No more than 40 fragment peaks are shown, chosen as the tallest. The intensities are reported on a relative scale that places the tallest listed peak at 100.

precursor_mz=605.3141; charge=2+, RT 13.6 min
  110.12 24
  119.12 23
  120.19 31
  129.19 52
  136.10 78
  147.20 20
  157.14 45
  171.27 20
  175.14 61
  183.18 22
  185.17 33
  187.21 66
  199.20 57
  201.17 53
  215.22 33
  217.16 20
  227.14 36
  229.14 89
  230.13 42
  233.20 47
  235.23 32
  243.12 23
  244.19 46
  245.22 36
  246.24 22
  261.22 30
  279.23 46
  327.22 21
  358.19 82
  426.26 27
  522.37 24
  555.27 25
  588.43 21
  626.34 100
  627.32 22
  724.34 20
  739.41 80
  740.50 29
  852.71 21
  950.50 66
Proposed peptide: LDELIAENHR - firm
Modified residues: none; Elemental formula: C51H84N16O18; Theoretical neutral mass: 1208.6149 Da; Precursor mass error: -1.1 ppm; Share of listed intensity explained: 39%; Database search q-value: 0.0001; Protein match: Nucleoprotein TPR (LOC412508, A0A7M7GU02); Location: 462-471; Stretches of unproven order: L1-D2, N8-H9
Fragment annotation: imm. H (110.12), y1-H2O (157.14), y1 (175.14), a2 (201.17), b2 (229.14), b3 (358.19), y3 (426.26), y4 (555.27), y5 (626.34), y5 13C (627.32), y6 (739.41), y6 13C (740.50)

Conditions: Organism of origin: Apis mellifera. Hemolymph hemocytes pelleted, washed with EDTA-DPBS or EDTA-ABC, cell-surface shaving with trypsin 1 h at 37°C, supernatant further digested 16 h, Omix tip cleanup; nano LC (uPAC column) on Orbitrap Exploris 240, 60 min DDA shotgun. Proteins were subjected to digestion with trypsin. For these measurements the instrument was Orbitrap Exploris 240 and fragmentation was done by HCD. The fragment scans are low resolution (about ±0.5 m/z).